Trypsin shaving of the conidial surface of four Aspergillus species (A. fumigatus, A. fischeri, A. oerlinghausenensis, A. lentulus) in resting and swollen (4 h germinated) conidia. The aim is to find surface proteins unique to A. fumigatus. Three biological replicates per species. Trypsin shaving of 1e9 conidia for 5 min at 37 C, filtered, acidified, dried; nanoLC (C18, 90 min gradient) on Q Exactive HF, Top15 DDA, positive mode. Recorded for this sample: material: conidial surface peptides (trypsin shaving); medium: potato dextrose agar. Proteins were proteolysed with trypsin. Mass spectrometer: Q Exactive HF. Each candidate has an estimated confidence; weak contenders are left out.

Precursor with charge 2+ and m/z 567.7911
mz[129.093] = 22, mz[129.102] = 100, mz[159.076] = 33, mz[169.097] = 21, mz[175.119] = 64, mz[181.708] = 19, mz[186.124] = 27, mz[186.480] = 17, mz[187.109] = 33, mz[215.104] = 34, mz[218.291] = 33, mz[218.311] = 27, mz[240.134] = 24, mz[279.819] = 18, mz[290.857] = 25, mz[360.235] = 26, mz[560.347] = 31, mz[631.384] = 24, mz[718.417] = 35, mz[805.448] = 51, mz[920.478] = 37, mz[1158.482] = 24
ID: VDDSSASIGKR
Estimated confidence: 0.99
Calculated mass: 1133.5677 Da
Precursor mass error: -0.0 ppm
Explained intensity: 54%
Bond coverage: 7 of 10
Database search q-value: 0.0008
Measured neutral mass: 1133.568 Da
Peak annotations: y1 at 175.119 | y8 at 805.448 | y9 at 920.478 | y7 at 718.417 | b2 at 215.104 | a2 at 187.109 | int(SA) at 159.076 | y5 at 560.347 | int(GK) at 186.124 | y3 at 360.235 | y6 at 631.384